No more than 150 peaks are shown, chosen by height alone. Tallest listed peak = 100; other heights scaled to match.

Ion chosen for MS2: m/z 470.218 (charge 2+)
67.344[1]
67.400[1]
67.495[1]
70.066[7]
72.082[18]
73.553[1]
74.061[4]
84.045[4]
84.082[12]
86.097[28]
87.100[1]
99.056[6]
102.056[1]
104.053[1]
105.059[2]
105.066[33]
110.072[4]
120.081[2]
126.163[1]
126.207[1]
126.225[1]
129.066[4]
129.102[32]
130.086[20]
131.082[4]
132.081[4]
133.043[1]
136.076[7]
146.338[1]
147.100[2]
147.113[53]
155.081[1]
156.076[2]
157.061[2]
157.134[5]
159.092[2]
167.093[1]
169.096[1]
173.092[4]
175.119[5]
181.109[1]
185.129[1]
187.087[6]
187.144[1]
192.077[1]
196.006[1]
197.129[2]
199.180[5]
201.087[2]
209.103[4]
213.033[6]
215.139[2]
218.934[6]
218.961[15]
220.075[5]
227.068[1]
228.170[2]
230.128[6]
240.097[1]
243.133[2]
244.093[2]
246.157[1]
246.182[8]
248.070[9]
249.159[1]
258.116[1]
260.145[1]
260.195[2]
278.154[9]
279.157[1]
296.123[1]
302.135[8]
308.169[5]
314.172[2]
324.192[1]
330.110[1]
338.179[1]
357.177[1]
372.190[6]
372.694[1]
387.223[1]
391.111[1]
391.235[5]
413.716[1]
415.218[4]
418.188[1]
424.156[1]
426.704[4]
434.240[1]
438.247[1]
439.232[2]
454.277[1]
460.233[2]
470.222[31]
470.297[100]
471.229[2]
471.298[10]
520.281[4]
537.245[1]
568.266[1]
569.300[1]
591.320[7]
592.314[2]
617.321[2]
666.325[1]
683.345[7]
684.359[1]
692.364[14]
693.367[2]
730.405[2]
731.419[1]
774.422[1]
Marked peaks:
147.113	y1 +K
278.154	y2 +M
391.235	y3 +I
520.281	y4 +E
591.320	y5 +A
692.364	y6 +T
426.704	y7 2+ +C[Carbamidomethyl]
248.070	b2 +SC[Carbamidomethyl]
129.102	y1-H2O
130.086	y1-NH3
260.145	y2-H2O
418.188	y7-NH3 2+
220.075	a2
302.135	int(TAE)
314.172	int(AEI)
415.218	int(TAEI)
74.061	imm(T)
84.045	imm(E-H2O)
84.082	imm(K-NH3)
86.097	imm(L/I)
102.056	imm(E)
104.053	imm(M)
133.043	imm(C(cam))
87.100	imm(L/I) isotope
279.157	y2 isotope
693.367	y6 isotope
Possible identities:
1. SC[Carbamidomethyl]TAEIMK | 99%
Modifications: carbamidomethylation on C2
Explained intensity: 37%
Bonds covered: 7 of 7
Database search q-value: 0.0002
Organism: Drosophila melanogaster
Order not fixed by the main ion series: none

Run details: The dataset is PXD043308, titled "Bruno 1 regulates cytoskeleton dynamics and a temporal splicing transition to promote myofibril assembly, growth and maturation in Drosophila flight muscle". The sample comes from Drosophila melanogaster. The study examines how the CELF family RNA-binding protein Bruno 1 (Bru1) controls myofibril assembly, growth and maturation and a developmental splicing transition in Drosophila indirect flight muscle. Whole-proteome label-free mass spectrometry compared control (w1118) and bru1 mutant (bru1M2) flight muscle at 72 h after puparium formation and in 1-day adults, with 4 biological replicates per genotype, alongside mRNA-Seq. Conditions of this sample: material: flight muscle. Peptides were generated by digestion with trypsin. Instrument used: Q Exactive HF. Fragmentation used: HCD.